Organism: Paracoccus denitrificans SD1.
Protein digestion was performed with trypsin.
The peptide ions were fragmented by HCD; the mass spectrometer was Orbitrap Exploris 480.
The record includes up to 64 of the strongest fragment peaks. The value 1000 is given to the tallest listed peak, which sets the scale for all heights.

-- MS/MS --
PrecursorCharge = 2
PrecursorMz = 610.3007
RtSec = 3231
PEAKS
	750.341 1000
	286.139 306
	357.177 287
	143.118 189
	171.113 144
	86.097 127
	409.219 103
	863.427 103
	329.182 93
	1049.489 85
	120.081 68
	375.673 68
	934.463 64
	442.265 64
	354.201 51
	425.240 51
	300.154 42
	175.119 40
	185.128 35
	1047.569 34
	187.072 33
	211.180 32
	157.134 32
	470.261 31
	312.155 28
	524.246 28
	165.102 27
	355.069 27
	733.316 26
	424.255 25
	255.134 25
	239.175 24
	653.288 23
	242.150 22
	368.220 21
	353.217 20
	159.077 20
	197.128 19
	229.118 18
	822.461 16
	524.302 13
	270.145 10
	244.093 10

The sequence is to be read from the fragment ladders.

The 2+ precursor ion, m/z 610.3007, has neutral mass 1218.587 Da.

y ladder as read from the C-terminus, with water plus a proton (19.018) as the base:
y1 175.119: +156.101 = R
y3 409.219: +234.100 = a gap consistent with A + Y, or F + S, or H + P
y4 524.246: +115.027 = D
y5 653.288: +129.042 = E
y6 750.341: +97.053 = P
y7 863.427: +113.086 = L/I
y8 934.463: +71.036 = A
y9 1049.489: +115.026 = D
From the final y ion to the whole peptide (MH+): 170.11 = a gap consistent with A + V, or G + L/I

b ladder (N-terminus first), start = proton (1.007):
b2 171.113: +170.106 = a gap consistent with A + V, or G + L/I
b3 286.139: +115.026 = D
b4 357.177: +71.038 = A
b5 470.261: +113.084 = L/I

These steps get as far as [gap 170.106]DALPED[gap 234.100]R, leaving the gaps open. L is written for L/I.

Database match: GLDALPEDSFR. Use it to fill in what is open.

170.106: GL, 170.106 by calculation
234.100: SF, 234.100 by calculation
Whole peptide: calculated 1218.588 Da, measured 1218.587.

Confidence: 99%
Assigned peaks:
175.119	y1
409.219	y3
524.246	y4
653.288	y5
750.341	y6
375.673	y6^2
863.427	y7
934.463	y8
1049.489	y9
171.113	b2
286.139	b3
357.177	b4
470.261	b5
733.316	y6-17
143.118	a2
329.182	a4
442.265	a5
157.134	internal-AL-28
159.077	internal-DA-28
185.128	internal-AL
187.072	internal-DA
229.118	internal-LD
300.154	internal-LDA
86.097	Imm-L/I
120.081	Imm-F